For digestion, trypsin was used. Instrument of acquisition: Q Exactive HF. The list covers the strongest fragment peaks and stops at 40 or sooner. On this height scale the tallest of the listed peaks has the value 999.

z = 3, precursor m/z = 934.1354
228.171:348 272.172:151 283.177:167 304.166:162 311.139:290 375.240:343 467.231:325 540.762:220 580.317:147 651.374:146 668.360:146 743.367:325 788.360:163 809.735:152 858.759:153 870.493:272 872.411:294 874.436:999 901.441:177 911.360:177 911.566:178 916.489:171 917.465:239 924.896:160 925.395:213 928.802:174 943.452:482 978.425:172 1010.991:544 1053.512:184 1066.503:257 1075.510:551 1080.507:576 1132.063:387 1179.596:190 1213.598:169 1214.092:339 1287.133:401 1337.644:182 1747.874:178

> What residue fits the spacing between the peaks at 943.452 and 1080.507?
It works out to 137.055, which fits histidine (H) (residue mass 137.059).

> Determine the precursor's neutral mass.
Take the m/z, subtract 1.00728, multiply what remains by 3, and you get 2799.384 Da.

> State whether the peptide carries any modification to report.
No, there is none to report.

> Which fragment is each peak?
mz,ion
272.172,y2
743.367,y6
872.411,y7
943.452,y8
1080.507,y9
540.762,y9++
1179.596,y10
1337.644,y12
1747.874,y16
874.436,y16++
1010.991,y19++
1075.510,y20++
1132.063,y21++
1213.598,y22++
1287.133,y23++
228.171,b2
375.240,b3
1053.512,b9
668.360,b12++
1066.503,y20-H2O++
283.177,int. PGK
311.139,int. FY
1214.092,y22++ M+1

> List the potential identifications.
VKFYIEGSEPGKQGTVHAEVEENPR
Posterior probability: 99%

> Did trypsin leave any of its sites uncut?
The count is 2, after K2 and K12.

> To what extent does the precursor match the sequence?
m/z (calc) = 934.1349; error = +0.6 ppm.